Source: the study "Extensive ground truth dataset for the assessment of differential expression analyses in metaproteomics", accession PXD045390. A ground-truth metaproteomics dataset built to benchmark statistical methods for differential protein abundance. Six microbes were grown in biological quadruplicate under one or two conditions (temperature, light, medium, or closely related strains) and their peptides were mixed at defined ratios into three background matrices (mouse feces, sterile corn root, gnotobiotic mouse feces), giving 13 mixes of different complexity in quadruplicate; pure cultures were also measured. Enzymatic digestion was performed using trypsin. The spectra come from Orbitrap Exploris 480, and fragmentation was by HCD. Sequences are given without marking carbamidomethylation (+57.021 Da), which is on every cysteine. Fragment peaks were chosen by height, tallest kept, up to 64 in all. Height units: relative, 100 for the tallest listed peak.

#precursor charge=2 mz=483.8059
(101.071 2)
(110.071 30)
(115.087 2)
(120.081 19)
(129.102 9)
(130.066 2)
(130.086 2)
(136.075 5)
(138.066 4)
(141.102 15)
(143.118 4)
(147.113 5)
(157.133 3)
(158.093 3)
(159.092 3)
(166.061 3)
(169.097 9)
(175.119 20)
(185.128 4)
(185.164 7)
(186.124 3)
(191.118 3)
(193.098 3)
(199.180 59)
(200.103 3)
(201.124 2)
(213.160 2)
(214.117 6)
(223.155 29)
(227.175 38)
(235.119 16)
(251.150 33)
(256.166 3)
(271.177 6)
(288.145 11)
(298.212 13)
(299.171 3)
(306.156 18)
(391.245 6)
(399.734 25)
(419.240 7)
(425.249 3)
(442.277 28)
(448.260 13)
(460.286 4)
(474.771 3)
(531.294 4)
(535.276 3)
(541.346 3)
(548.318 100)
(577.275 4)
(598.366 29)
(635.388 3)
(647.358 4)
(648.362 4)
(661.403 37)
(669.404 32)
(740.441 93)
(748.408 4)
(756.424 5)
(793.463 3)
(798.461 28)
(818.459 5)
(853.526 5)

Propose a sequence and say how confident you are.
LLAAGVPVAR
Match probability: 99%

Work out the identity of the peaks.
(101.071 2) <?>
(110.071 30) <?>
(115.087 2) <?>
(120.081 19) <?>
(129.102 9) <?>
(130.066 2) <?>
(130.086 2) <?>
(136.075 5) <?>
(138.066 4) <?>
(141.102 15) <?>
(143.118 4) <?>
(147.113 5) <?>
(157.133 3) <?>
(158.093 3) <y1-17>
(159.092 3) <?>
(166.061 3) <?>
(169.097 9) <?>
(175.119 20) <y1>
(185.128 4) <?>
(185.164 7) <?>
(186.124 3) <?>
(191.118 3) <?>
(193.098 3) <?>
(199.180 59) <a2>
(200.103 3) <int. AAG>
(201.124 2) <?>
(213.160 2) <?>
(214.117 6) <?>
(223.155 29) <?>
(227.175 38) <b2>
(235.119 16) <?>
(251.150 33) <?>
(256.166 3) <int. LAA>
(271.177 6) <y5^2+>
(288.145 11) <?>
(298.212 13) <b3>
(299.171 3) <int. AAGV>
(306.156 18) <?>
(391.245 6) <?>
(399.734 25) <?>
(419.240 7) <?>
(425.249 3) <y4-17>
(442.277 28) <y4>
(448.260 13) <?>
(460.286 4) <?>
(474.771 3) <?>
(531.294 4) <?>
(535.276 3) <?>
(541.346 3) <y5>
(548.318 100) <?>
(577.275 4) <?>
(598.366 29) <y6>
(635.388 3) <?>
(647.358 4) <?>
(648.362 4) <?>
(661.403 37) <?>
(669.404 32) <y7>
(740.441 93) <y8>
(748.408 4) <?>
(756.424 5) <?>
(793.463 3) <?>
(798.461 28) <?>
(818.459 5) <?>
(853.526 5) <y9>